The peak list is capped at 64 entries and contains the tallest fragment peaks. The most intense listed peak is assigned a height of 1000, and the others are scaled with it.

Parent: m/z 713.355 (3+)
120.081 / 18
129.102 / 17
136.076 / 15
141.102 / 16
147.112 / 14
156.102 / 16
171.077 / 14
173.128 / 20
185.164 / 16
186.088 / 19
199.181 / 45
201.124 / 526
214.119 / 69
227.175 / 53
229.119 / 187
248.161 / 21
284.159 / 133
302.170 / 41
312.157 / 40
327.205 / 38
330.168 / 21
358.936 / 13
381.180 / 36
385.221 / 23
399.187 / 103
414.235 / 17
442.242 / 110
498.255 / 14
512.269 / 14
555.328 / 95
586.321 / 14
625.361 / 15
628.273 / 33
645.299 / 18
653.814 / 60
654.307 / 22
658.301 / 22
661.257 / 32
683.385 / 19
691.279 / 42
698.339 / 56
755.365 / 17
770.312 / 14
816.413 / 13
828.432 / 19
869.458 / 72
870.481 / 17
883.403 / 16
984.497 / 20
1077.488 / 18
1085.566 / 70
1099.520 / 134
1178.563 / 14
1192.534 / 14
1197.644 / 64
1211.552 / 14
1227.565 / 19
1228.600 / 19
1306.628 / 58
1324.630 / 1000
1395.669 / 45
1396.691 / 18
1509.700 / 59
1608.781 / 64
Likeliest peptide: DITSIVNAPQDDWQIGHTK
Certainty: 99%
Formula: C93H144N26O32; Monoisotopic mass: 2137.0440 Da; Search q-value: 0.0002; Protein match: LOW QUALITY PROTEIN: myosin-I heavy chain-like (LOC113506694, A0A7E5WYR6); Location: 661-679; Residues the ladder does not order: D1-I2, S4-I5, P9-Q10
Peak assignments: 129.102 = y1-H2O | 147.112 = y1 | 186.088 = int NA | 201.124 = a2 | 214.119 = int VN | 229.119 = b2 | 248.161 = y2 | 302.170 = a3 | 312.157 = b3-H2O | 327.205 = int IVN | 330.168 = b3 | 385.221 = y3 | 399.187 = b4-H2O | 414.235 = int SIVN | 442.242 = y4 | 512.269 = b5-H2O | 555.328 = y5 | 653.814 = y11-H2O++ | 654.307 = y11-NH3++ | 683.385 = y6 | 698.339 = y12++ | 755.365 = y13++ | 770.312 = int PQDDWQ | 869.458 = y7 | 984.497 = y8 | 1099.520 = y9 | 1306.628 = y11-H2O | 1324.630 = y11 | 1395.669 = y12 | 1509.700 = y13 | 1608.781 = y14

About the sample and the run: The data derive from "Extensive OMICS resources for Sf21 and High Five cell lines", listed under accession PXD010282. The study's record names Spodoptera frugiperda and Trichoplusia ni. Recorded for this sample: strain: High Five; material: cells; extract: tryptic peptides, high pH reversed-phase prefractionated; method: MaxQuant Andromeda peak list, HCD FTMS. The proteins were cleaved with trypsin. Charge deconvolution was applied to those fragments whose charge was readable.